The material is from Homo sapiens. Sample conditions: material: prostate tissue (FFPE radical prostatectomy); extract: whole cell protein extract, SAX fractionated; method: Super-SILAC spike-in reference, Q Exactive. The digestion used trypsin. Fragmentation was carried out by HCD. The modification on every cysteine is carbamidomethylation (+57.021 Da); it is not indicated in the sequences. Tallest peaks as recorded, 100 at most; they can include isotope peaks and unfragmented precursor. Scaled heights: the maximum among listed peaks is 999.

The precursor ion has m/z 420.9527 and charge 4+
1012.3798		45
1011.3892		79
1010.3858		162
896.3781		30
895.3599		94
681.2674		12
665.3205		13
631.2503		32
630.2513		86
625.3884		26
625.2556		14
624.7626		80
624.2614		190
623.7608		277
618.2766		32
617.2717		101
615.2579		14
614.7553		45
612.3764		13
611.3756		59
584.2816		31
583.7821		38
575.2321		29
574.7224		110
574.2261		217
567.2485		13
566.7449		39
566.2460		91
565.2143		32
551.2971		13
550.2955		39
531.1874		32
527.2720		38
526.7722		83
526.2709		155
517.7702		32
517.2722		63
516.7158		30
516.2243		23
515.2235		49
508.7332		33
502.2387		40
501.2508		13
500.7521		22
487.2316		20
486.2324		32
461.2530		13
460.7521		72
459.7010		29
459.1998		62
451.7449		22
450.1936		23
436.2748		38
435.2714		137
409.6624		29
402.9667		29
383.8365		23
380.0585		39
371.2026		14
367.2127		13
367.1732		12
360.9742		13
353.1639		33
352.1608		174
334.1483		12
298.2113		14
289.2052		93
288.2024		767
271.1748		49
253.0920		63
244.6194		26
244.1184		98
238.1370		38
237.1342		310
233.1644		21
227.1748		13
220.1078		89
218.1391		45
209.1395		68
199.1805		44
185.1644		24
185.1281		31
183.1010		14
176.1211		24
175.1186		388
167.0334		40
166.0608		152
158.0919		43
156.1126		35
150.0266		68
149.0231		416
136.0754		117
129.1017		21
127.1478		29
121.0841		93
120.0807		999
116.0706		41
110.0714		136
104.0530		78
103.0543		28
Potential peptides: {"VHDYDMRVDDFLR": 0.99}
Elemental formula: C73H109N21O23S | Calculated monoisotopic mass: 1679.7726 Da | Error: +5.4 ppm | Share of listed intensity explained: 67% | Organism: Homo sapiens | Residues the ladder does not order: V1-H2
Explained peaks: 104.0530: M immonium, 110.0714: H immonium, 120.0807: F immonium, 121.0841: F immonium iso1, 136.0754: Y immonium, 158.0919: y1-NH3, 175.1186: y1, 176.1211: y1 iso1, 209.1395: a2, 218.1391: y3++, 237.1342: b2, 238.1370: b2 iso1, 253.0920: int HD, 271.1748: y2-NH3, 288.2024: y2, 289.2052: y2 iso1, 334.1483: b3-H2O, 352.1608: b3, 353.1639: b3 iso1, 371.2026: int RVD, 435.2714: y3, 436.2748: y3 iso1, 450.1936: b7-H2O++, 451.7449: y7-H2O++, 459.1998: b7++, 459.7010: b7++ iso1, 460.7521: y7++, 461.2530: y7++ iso1, 486.2324: int RVDD, 487.2316: a4, 508.7332: b8++, 515.2235: b4, 516.2243: b4 iso1, 526.2709: y8++, 526.7722: y8++ iso1, 527.2720: y8++ iso2, 550.2955: y4, 551.2971: y4 iso1, 566.2460: b9++, 566.7449: b9++ iso1, 567.2485: b9++ iso2, 583.7821: y9++, 584.2816: y9++ iso1, 614.7553: b10-H2O++, 615.2579: b10-H2O++ iso1, 623.7608: b10++, 624.2614: b10++ iso1, 624.7626: b10++ iso2, 630.2513: b5, 631.2503: b5 iso1, 665.3205: y5